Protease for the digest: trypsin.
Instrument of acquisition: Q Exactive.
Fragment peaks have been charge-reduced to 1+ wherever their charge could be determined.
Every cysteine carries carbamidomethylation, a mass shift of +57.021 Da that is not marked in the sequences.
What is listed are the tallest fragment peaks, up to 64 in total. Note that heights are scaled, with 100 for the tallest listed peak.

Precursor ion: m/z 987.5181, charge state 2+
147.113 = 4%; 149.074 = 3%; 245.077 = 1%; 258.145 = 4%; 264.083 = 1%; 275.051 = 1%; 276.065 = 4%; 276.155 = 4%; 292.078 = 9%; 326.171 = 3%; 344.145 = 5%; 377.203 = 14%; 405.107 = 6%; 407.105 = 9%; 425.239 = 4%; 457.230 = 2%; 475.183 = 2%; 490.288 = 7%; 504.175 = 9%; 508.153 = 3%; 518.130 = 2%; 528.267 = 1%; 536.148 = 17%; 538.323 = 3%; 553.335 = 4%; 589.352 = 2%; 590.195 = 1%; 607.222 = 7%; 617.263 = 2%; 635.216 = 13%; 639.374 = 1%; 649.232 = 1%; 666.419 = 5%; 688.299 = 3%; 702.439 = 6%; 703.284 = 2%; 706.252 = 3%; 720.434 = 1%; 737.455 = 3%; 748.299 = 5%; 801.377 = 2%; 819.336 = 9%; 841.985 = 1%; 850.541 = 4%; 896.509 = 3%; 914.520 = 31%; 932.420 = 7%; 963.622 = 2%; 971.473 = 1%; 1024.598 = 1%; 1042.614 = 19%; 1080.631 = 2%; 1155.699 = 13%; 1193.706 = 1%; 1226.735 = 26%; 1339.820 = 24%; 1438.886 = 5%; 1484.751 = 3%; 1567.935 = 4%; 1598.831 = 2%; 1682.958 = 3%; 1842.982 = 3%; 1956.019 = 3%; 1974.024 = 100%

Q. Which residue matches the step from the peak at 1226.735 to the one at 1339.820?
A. The interval measures 113.085 and matches leucine or isoleucine (L/I), residue mass 113.084.

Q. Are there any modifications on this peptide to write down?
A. No modification to report.

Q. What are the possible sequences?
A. MCDEVIALKPDLVITEK (prob. 99%)

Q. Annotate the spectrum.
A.
| m/z | ion |
|---|---|
| 147.113 | y1 |
| 276.155 | y2 |
| 377.203 | y3 |
| 490.288 | y4 |
| 589.352 | y5 |
| 702.439 | y6 |
| 914.520 | y8 |
| 1042.614 | y9 |
| 1155.699 | y10 |
| 1226.735 | y11 |
| 1339.820 | y12 |
| 1438.886 | y13 |
| 1567.935 | y14 |
| 1682.958 | y15 |
| 841.985 | y15++ |
| 1842.982 | y16 |
| 292.078 | b2 |
| 407.105 | b3 |
| 536.148 | b4 |
| 635.216 | b5 |
| 748.299 | b6 |
| 819.336 | b7 |
| 932.420 | b8 |
| 1484.751 | b13 |
| 258.145 | y2-H2O |
| 896.509 | y8-H2O |
| 1024.598 | y9-H2O |
| 264.083 | a2 |
| 508.153 | a4 |
| 607.222 | a5 |
| 1974.024 | parent |
| 245.077 | int(DE) |
| 276.065 | int(CD) |
| 326.171 | int(PDL) |
| 344.145 | int(DEV) |
| 405.107 | int(CDE) |
| 425.239 | int(PDLV) |
| 457.230 | int(DEVI) |
| 504.175 | int(CDEV) |
| 538.323 | int(PDLVI) |
| 639.374 | int(PDLVIT) |